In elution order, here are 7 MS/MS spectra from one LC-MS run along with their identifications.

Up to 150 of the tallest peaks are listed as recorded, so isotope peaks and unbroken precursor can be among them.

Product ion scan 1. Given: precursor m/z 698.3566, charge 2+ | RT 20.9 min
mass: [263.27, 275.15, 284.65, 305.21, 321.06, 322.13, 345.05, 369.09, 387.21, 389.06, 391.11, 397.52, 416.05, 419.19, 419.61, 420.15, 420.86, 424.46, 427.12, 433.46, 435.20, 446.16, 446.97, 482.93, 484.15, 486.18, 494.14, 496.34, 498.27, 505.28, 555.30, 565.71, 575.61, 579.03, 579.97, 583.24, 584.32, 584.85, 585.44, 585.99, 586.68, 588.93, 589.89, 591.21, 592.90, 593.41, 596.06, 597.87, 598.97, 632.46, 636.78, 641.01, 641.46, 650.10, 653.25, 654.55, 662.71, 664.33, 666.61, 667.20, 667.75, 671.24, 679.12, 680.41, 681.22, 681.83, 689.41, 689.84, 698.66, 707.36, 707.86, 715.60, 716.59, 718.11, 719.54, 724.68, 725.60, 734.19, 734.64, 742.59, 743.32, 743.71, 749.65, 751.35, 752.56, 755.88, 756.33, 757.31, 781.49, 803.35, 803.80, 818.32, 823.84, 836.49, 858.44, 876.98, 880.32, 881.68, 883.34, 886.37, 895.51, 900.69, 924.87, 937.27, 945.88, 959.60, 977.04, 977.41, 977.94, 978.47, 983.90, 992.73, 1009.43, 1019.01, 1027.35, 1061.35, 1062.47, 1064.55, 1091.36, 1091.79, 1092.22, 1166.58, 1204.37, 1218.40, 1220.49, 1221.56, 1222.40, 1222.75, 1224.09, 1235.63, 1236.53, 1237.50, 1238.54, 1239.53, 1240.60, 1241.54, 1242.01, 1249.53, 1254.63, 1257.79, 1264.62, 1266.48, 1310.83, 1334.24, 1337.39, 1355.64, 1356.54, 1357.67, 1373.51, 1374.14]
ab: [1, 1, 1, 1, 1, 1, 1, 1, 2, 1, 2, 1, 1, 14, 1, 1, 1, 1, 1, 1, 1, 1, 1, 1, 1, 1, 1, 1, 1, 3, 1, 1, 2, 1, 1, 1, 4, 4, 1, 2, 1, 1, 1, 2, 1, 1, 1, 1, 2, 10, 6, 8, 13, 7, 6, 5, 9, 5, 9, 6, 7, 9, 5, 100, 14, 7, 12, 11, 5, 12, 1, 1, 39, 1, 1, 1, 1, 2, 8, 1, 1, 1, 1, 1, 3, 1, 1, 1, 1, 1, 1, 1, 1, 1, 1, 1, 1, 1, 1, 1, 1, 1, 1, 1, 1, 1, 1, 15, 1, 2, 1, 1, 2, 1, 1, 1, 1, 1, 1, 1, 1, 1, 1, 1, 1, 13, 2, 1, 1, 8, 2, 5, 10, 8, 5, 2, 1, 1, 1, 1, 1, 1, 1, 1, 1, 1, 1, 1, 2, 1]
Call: (tmtpro)-NPHQNNPDR, 0.90
Fragment matches: 977.41 -> y8, 419.19 -> b1, 653.25 -> b3, 1009.43 -> b6, 505.28 -> b6 2+, 1221.56 -> b8, 689.41 -> p-H2O 2+, 1222.40 -> b8 M+1

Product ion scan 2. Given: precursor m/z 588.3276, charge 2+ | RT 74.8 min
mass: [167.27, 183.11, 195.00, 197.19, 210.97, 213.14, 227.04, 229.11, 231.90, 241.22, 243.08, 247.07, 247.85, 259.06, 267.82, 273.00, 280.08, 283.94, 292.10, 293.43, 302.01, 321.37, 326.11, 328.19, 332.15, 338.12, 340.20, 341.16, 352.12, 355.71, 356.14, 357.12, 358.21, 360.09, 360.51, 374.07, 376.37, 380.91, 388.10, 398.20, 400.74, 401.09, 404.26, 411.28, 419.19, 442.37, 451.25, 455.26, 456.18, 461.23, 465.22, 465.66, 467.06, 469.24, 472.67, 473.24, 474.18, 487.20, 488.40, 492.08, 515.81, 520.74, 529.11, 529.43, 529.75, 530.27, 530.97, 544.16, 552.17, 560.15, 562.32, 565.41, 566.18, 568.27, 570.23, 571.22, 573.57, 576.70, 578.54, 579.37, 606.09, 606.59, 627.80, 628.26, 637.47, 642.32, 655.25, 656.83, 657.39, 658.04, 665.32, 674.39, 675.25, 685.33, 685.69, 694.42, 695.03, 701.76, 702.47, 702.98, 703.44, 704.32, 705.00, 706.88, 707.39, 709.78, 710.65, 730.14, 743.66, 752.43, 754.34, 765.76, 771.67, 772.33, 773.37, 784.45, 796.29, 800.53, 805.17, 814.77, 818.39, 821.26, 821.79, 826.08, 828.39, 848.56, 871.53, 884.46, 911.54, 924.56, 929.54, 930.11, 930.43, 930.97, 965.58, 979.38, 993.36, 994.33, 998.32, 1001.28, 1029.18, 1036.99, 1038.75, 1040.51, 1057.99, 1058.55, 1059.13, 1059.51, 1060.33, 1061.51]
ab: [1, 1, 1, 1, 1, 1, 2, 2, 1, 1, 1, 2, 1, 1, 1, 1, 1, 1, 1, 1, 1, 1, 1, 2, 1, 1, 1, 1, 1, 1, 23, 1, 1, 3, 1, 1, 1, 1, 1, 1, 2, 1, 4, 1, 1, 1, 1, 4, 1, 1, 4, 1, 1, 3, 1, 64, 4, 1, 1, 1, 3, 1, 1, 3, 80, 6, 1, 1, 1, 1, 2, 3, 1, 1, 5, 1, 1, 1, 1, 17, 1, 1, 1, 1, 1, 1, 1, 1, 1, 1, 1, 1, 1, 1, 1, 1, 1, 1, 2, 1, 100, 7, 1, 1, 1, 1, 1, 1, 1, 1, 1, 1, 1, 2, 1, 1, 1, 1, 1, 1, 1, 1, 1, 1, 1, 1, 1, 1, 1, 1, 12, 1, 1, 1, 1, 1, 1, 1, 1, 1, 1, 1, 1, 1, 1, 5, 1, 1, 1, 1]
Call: (tmtpro)-VGELPEEV, 0.99
Fragment matches: 247.07 -> y2, 473.24 -> y4, 772.33 -> y7, 404.26 -> b1, 703.44 -> b4, 929.54 -> b6, 1058.55 -> b7, 229.11 -> y2-H2O, 455.26 -> y4-H2O, 562.32 -> a3, 579.37 -> p-H2O 2+, 456.18 -> y4-H2O M+1, 474.18 -> y4 M+1, 704.32 -> b4 M+1, 773.37 -> y7 M+1

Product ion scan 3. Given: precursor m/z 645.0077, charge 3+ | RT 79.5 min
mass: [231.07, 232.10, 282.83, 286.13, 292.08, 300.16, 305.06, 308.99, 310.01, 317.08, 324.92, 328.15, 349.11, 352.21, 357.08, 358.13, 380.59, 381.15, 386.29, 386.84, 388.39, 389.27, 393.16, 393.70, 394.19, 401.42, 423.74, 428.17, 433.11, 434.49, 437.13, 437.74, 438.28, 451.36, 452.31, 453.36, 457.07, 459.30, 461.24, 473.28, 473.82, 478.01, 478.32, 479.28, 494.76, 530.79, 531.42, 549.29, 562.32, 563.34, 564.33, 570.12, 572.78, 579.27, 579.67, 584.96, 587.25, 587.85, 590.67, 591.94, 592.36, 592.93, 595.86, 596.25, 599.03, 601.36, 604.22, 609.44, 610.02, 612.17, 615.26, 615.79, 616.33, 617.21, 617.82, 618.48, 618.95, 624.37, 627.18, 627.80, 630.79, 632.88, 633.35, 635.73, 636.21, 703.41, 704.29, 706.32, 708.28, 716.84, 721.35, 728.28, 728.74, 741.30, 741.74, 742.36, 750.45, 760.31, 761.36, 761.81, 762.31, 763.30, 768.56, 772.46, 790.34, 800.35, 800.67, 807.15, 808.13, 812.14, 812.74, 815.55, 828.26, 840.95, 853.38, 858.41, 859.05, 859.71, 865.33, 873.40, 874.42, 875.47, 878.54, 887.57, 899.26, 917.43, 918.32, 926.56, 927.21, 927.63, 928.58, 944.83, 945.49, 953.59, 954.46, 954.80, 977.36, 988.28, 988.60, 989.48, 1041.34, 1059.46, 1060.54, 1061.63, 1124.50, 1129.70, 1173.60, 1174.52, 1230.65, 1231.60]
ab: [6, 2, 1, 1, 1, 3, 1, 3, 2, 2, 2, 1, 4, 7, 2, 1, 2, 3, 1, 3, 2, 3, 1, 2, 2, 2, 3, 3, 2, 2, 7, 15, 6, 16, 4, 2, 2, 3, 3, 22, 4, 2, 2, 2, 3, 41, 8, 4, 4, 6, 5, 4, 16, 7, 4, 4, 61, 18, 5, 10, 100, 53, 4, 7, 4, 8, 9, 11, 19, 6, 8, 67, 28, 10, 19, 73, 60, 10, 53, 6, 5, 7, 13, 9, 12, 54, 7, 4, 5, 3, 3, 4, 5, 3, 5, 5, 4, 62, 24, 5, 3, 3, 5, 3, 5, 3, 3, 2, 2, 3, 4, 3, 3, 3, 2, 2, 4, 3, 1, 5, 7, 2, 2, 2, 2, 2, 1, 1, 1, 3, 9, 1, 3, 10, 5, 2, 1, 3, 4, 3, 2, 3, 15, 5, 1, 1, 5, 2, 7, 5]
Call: (tmtpro)-WAAQLADIGPGAESSR, 0.99
Fragment matches: 349.11 -> y3, 549.29 -> y5, 703.41 -> y7, 760.31 -> y8, 873.40 -> y9, 1059.46 -> y11, 562.32 -> b2, 633.35 -> b3, 874.42 -> b5, 945.49 -> b6, 473.28 -> b6 2+, 1060.54 -> b7, 1173.60 -> b8, 1230.65 -> b9, 615.79 -> b9 2+, 928.58 -> b6-NH3, 587.25 -> b8 2+ or y12 2+, 704.29 -> y7 M+1, 875.47 -> b5 M+1, 1061.63 -> b7 M+1, 1174.52 -> b8 M+1, 1231.60 -> b9 M+1

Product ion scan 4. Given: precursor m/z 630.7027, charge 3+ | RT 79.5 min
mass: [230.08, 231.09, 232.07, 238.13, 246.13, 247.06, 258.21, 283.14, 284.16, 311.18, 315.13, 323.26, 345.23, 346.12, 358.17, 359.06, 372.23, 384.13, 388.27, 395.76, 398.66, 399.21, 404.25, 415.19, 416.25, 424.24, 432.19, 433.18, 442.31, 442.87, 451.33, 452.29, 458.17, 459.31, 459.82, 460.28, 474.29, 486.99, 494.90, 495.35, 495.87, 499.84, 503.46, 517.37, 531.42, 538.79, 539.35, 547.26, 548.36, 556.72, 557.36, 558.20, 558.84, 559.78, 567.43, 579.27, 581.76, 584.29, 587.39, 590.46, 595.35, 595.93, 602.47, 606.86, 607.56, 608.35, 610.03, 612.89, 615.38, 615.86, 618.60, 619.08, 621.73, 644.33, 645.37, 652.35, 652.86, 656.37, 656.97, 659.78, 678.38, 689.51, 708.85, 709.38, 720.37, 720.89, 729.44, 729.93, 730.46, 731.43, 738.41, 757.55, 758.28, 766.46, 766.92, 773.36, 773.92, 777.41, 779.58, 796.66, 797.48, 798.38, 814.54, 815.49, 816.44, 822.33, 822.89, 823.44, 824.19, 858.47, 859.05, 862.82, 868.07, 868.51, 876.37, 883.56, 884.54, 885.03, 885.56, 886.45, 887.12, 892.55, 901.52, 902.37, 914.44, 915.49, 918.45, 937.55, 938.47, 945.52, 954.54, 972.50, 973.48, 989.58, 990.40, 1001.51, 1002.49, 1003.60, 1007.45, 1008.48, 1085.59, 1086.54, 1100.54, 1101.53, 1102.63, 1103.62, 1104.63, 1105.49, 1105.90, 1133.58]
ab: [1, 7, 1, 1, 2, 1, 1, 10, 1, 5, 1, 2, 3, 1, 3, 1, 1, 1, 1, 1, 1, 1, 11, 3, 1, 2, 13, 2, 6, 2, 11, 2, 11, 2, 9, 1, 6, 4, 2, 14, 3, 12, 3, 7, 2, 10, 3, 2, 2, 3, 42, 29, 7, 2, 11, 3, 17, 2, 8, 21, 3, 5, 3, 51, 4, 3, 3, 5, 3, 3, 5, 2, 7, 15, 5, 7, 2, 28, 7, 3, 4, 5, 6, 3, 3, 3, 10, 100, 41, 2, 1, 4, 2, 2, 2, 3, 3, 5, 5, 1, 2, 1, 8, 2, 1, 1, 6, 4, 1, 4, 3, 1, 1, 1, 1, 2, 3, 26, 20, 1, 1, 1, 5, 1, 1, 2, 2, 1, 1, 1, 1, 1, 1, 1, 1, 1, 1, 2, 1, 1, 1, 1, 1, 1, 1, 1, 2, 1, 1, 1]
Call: (tmtpro)-TALVTGAASGIGLEVAR, 0.90
Fragment matches: 246.13 -> y2, 345.23 -> y3, 474.29 -> y4, 587.39 -> y5, 644.33 -> y6, 757.55 -> y7, 814.54 -> y8, 901.52 -> y9, 451.33 -> y9 2+, 590.46 -> b3, 689.51 -> b4, 459.82 -> b7 2+, 495.35 -> b8 2+, 538.79 -> b9 2+, 567.43 -> b10 2+, 645.37 -> y6 M+1, 815.49 -> y8 M+1, 902.37 -> y9 M+1

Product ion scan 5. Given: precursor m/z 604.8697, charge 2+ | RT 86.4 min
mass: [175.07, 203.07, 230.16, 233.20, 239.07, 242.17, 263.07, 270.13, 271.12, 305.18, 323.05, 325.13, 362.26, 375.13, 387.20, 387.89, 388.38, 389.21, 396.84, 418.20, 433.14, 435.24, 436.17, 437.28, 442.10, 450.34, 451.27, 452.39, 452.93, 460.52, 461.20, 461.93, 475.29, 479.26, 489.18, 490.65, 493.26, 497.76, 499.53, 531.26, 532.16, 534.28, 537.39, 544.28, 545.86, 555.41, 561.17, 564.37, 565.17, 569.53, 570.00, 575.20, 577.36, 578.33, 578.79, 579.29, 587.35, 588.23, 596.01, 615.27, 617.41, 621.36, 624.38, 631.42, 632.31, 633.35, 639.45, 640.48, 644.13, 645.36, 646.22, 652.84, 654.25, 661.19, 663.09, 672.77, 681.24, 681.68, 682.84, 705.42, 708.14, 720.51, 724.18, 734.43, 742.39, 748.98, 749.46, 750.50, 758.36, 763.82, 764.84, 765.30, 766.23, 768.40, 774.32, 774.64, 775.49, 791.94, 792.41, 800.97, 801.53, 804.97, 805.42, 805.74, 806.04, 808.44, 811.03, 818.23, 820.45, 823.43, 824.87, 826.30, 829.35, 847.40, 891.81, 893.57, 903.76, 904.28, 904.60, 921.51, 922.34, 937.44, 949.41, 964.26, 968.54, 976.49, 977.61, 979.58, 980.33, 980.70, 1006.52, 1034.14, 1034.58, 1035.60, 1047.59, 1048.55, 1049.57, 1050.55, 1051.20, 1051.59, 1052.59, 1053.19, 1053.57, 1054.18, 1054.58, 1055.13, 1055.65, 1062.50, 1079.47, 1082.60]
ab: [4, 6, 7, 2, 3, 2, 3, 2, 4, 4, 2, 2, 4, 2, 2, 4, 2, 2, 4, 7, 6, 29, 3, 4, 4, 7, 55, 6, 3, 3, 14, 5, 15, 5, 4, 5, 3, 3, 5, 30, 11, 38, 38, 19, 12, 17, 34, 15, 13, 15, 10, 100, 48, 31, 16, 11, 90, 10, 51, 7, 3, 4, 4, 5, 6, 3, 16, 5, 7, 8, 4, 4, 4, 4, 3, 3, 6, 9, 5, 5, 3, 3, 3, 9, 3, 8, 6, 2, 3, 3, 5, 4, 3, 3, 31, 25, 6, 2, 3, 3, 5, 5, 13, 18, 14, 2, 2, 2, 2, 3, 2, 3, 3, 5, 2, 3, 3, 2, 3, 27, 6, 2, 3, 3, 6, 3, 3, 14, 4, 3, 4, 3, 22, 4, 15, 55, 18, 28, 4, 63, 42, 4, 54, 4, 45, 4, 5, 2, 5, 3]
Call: (tmtpro)-GLGLEFLR, 0.90
Fragment matches: 175.07 -> y1, 435.24 -> y3, 564.37 -> y4, 734.43 -> y6, 362.26 -> b1, 475.29 -> b2, 645.36 -> b4, 774.32 -> b5, 921.51 -> b6, 1034.58 -> b7, 270.13 -> y2-H2O, 271.12 -> y2-NH3, 418.20 -> y3-NH3, 596.01 -> p-H2O 2+, 436.17 -> y3 M+1, 646.22 -> b4 M+1, 922.34 -> b6 M+1, 1035.60 -> b7 M+1

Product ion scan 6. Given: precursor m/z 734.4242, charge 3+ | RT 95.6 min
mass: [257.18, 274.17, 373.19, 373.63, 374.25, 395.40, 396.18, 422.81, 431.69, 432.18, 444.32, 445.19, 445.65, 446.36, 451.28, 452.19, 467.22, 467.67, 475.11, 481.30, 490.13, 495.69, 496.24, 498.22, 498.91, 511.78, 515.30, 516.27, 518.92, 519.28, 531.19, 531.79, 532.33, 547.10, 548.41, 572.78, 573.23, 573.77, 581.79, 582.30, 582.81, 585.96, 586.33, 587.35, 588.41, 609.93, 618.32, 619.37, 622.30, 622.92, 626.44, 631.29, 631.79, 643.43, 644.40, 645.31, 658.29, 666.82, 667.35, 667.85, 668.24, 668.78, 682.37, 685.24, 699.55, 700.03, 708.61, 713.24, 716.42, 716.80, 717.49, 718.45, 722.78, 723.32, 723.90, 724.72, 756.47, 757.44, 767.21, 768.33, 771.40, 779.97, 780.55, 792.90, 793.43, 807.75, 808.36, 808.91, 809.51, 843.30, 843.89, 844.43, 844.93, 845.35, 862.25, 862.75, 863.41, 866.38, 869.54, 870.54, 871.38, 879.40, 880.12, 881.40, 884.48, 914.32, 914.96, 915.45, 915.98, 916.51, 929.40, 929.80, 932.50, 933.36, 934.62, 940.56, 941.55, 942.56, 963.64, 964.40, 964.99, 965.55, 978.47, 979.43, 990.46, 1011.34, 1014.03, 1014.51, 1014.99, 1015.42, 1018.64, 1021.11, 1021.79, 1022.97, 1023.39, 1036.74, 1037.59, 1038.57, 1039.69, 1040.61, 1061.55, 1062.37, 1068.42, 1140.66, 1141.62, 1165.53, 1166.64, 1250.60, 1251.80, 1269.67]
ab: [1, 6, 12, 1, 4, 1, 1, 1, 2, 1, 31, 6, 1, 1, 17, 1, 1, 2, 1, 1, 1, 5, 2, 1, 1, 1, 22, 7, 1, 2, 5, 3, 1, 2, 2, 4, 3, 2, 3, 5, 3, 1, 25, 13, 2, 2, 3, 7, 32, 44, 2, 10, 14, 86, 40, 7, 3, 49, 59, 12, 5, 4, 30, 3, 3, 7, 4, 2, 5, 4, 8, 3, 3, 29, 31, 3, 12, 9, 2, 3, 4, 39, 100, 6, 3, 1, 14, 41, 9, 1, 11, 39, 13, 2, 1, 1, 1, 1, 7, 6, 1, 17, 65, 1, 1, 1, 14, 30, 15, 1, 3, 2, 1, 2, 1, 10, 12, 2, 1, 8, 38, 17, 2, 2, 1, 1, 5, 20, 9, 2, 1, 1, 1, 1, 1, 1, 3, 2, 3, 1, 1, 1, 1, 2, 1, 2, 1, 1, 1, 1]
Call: (tmtpro)-DATAAGAAGATVALLGAAAVVR, 0.99
Fragment matches: 274.17 -> y2, 373.19 -> y3, 444.32 -> y4, 515.30 -> y5, 586.33 -> y6, 643.43 -> y7, 756.47 -> y8, 869.54 -> y9, 940.56 -> y10, 1039.69 -> y11, 581.79 -> b11 2+, 631.79 -> b12 2+, 667.35 -> b13 2+, 723.32 -> b14 2+, 779.97 -> b15 2+, 808.91 -> b16 2+, 843.89 -> b17 2+, 879.40 -> b18 2+, 914.96 -> b19 2+, 964.99 -> b20 2+, 1014.51 -> b21 2+, 716.42 -> b5-H2O, 622.30 -> b12-H2O 2+, 445.19 -> y4 M+1, 516.27 -> y5 M+1, 587.35 -> y6 M+1, 644.40 -> y7 M+1, 1040.61 -> y11 M+1

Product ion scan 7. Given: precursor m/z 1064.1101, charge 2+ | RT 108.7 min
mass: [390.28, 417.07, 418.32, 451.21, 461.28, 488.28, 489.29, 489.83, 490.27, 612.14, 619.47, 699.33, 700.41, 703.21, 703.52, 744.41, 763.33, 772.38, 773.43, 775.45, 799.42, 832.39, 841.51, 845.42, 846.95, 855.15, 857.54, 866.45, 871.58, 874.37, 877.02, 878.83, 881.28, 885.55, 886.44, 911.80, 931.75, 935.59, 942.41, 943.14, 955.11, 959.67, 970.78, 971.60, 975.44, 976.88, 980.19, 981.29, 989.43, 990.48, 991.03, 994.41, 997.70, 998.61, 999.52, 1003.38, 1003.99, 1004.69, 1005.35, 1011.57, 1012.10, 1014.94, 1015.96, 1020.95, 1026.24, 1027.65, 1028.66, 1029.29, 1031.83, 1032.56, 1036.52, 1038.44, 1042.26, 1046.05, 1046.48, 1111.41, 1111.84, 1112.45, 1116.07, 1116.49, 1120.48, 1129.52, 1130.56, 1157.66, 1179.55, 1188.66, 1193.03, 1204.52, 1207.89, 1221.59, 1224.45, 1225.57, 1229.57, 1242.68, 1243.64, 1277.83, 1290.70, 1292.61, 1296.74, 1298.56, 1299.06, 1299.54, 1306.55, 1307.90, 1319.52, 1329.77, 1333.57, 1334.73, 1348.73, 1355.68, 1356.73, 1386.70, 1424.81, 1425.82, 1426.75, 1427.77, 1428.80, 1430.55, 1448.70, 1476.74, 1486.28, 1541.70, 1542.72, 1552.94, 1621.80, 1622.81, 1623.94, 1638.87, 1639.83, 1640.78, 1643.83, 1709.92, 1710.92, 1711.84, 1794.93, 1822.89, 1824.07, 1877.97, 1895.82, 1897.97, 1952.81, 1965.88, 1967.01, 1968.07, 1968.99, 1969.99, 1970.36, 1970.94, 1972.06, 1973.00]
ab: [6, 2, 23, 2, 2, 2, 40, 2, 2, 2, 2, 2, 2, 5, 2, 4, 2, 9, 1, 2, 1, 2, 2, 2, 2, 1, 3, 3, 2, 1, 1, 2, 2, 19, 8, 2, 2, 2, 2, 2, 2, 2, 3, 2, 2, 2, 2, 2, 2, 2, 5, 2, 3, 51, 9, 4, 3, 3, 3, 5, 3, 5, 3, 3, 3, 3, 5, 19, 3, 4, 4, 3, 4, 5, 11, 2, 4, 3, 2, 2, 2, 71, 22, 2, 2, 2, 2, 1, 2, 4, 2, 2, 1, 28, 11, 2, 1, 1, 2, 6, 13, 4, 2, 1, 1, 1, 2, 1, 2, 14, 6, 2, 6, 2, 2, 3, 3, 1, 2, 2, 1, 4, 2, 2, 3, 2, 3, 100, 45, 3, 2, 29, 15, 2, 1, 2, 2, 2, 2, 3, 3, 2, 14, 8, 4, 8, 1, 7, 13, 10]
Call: (tmtpro)-LAPWLLPSLEQELTGR, 0.99
Fragment matches: 703.21 -> y6, 832.39 -> y7, 1032.56 -> y9, 1129.52 -> y10, 1242.68 -> y11, 1355.68 -> y12, 1638.87 -> y14, 1709.92 -> y15, 418.32 -> b1, 489.29 -> b2, 772.38 -> b4, 885.55 -> b5, 998.61 -> b6, 1424.81 -> b10, 1112.45 -> y10-NH3, 1621.80 -> y14-NH3, 1277.83 -> b9-H2O, 390.28 -> a1, 461.28 -> a2, 744.41 -> a4, 857.54 -> a5, 773.43 -> b4 M+1, 886.44 -> b5 M+1, 999.52 -> b6 M+1, 1130.56 -> y10 M+1, 1243.64 -> y11 M+1, 1356.73 -> y12 M+1, 1425.82 -> b10 M+1, 1622.81 -> y14-NH3 M+1, 1639.83 -> y14 M+1, 1710.92 -> y15 M+1

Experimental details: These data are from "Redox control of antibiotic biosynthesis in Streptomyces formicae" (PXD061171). Derived from Streptomyces formicae. The sample: material: whole-cell biomass; medium: SFM agar; time: 5 days growth. Digested with trypsin. Fragmentation was carried out by CID, with Orbitrap Eclipse as the instrument. Expect fragment mass errors of up to 0.5 m/z.